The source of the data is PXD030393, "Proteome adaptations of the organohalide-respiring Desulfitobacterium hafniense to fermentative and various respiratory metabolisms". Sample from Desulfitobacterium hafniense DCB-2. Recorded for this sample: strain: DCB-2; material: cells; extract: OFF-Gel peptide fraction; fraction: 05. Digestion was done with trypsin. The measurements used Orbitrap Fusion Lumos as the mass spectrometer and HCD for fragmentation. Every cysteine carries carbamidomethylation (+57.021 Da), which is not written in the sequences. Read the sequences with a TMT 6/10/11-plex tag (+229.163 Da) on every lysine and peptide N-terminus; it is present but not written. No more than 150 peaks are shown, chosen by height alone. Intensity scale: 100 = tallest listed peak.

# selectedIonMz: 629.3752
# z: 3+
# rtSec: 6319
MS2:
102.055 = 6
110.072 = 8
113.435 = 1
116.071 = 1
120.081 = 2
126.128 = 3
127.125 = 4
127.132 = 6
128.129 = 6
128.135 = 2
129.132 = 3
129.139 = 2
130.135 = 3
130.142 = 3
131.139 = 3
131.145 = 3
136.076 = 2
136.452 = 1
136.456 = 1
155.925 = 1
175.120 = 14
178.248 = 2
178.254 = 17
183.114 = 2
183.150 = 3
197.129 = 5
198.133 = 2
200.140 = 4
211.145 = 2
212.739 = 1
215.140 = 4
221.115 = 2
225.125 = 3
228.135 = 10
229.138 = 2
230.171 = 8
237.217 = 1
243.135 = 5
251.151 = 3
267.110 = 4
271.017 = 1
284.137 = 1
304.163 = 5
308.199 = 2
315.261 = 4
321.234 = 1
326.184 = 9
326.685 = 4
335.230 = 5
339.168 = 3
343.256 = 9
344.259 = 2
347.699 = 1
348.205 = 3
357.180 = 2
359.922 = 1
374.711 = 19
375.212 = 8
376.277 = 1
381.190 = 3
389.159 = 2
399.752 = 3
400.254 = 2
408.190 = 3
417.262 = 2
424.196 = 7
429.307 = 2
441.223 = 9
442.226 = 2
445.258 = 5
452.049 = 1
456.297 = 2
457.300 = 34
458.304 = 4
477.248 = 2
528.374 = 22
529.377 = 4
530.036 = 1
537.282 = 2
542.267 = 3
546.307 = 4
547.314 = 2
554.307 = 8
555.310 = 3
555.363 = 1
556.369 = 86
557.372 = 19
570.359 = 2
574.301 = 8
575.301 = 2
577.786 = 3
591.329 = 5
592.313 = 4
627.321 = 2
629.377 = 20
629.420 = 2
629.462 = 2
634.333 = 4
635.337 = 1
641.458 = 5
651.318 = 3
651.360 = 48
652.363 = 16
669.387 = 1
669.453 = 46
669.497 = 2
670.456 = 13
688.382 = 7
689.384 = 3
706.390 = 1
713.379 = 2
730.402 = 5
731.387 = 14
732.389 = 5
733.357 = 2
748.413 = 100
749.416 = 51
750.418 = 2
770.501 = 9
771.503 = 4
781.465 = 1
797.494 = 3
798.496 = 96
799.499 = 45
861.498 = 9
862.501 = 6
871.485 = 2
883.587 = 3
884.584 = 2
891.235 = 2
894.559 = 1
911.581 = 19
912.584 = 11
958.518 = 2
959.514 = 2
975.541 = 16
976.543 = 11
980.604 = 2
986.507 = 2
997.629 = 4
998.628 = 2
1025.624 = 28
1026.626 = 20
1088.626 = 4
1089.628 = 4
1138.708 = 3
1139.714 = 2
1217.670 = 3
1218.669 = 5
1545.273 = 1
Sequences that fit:
#1 LNVIEINLPPLHER | 0.99
Modified residues: only the fixed ones
Elemental formula: C83[13C]4H145N22[15N]O23
Error: +2.6 ppm
Explained intensity: 89%
Bond coverage: 13 of 13
From protein: Sigma54 specific transcriptional regulator, Fis family (Dhaf_1014, B8FYI7)
Protein's organism: Desulfitobacterium hafniense
Measured neutral mass: 1885.104 Da
Residues the ladder does not order: none
Fragment ions:
102.055	E immonium
110.072	H immonium
126.128	tag reporter
127.125	tag reporter
127.132	tag reporter
128.129	tag reporter
128.135	tag reporter
129.132	tag reporter
129.139	tag reporter
130.135	tag reporter
130.142	tag reporter
131.139	tag reporter
131.145	tag reporter
175.120	y1
183.150	internal LP-CO
200.140	internal IN-CO
211.145	internal LP
215.140	internal IE-CO
221.115	y3++
225.125	internal IE-H2O
228.135	internal IN
229.138	internal IN M+1
230.171	whole tag
243.135	internal IE
251.151	internal LH
267.110	internal HE
304.163	y2
308.199	internal LPP
315.261	a1
326.184	y5++
326.685	y5++ M+1
339.168	internal EIN-H2O
343.256	b1
344.259	b1 M+1
348.205	internal PLH
357.180	internal EIN
374.711	y6++
375.212	y6++ M+1
424.196	y3-NH3
429.307	a2
441.223	y3
442.226	y3 M+1
445.258	internal PPLH
457.300	b2
458.304	b2 M+1
477.248	internal PLHE
528.374	a3
529.377	a3 M+1
537.282	y4-NH3
554.307	y4
555.310	y4 M+1
556.369	b3
557.372	b3 M+1
574.301	internal PPLHE
575.301	internal PPLHE M+1
629.377	precursor+++
634.333	y5-NH3
635.337	y5-NH3 M+1
641.458	a4
651.360	y5
652.363	y5 M+1
669.453	b4
670.456	b4 M+1
730.402	y6-H2O
731.387	y6-NH3
732.389	y6-NH3 M+1
748.413	y6
749.416	y6 M+1
750.418	y6 M+2
770.501	a5
771.503	a5 M+1
781.465	b5-NH3
798.496	b5
799.499	b5 M+1
861.498	y7
862.501	y7 M+1
883.587	a6
884.584	a6 M+1
894.559	b6-NH3
911.581	b6
912.584	b6 M+1
958.518	y8-NH3
959.514	y8-NH3 M+1
975.541	y8
976.543	y8 M+1
997.629	a7
998.628	a7 M+1
1025.624	b7
1026.626	b7 M+1
1088.626	y9
1089.628	y9 M+1
1138.708	b8
1139.714	b8 M+1
1217.670	y10
1218.669	y10 M+1